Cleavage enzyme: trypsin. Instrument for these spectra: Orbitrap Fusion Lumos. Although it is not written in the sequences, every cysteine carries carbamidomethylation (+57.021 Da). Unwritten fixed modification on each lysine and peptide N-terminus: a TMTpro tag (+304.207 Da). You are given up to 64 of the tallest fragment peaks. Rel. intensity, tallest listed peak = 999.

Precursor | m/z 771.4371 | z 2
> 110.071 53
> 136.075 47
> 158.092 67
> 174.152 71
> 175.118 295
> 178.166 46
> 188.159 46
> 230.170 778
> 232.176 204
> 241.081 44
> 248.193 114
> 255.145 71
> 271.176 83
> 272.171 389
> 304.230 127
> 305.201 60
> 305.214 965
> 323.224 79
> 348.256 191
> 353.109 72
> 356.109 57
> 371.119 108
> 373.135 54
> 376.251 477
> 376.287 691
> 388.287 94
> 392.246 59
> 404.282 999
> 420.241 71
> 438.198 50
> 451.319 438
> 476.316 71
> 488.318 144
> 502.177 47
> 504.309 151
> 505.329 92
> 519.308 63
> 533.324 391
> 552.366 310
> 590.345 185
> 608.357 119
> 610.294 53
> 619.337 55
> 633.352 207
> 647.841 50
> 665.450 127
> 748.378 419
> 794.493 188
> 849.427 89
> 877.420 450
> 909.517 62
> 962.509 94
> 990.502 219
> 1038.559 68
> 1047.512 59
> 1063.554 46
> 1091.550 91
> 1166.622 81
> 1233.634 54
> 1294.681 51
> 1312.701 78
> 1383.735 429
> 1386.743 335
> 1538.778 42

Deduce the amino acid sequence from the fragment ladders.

Converting the precursor at m/z 771.4371 (2+) to neutral mass gives 1540.860 Da.

Start at 19.018 (water plus a proton) and follow the y series from the C-terminus:
y1 451.319: +432.301 = K(+304.21)
y2 552.366: +101.047 = T
y3 665.450: +113.084 = L/I
y4 794.493: +129.043 = E
y5 909.517: +115.024 = D
y6 1038.559: +129.042 = E
y7 1166.622: +128.063 = Q
Final y -> MH+: 375.24 = A with the terminal +304.21

In the b series, reading runs from the N-terminus and begins at a proton (1.007):
b1 376.251: +375.244 = A with the terminal +304.21
b2 504.309: +128.058 = Q
b3 633.352: +129.043 = E
b4 748.378: +115.026 = D
b5 877.420: +129.042 = E
b6 990.502: +113.082 = L/I
b7 1091.550: +101.048 = T
Taking water and the last b ion from MH+ leaves 432.31 = K(+304.21)

Match = AQEDELTK, mass (calc.) = 1540.859 Da. The steps do not tell L from I, so the letters chosen there are not shown by the ladders.

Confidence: 0.99
Annotation: 451.319 (y1), 552.366 (y2), 665.450 (y3), 794.493 (y4), 909.517 (y5), 1038.559 (y6), 1166.622 (y7), 376.251 (b1), 504.309 (b2), 633.352 (b3), 748.378 (b4), 877.420 (b5), 990.502 (b6), 1091.550 (b7), 348.256 (a1), 476.316 (a2), 849.427 (a5), 962.509 (a6), 1063.554 (a7), 373.135 (internal QED), 502.177 (internal QEDE), 305.214 (tag ion)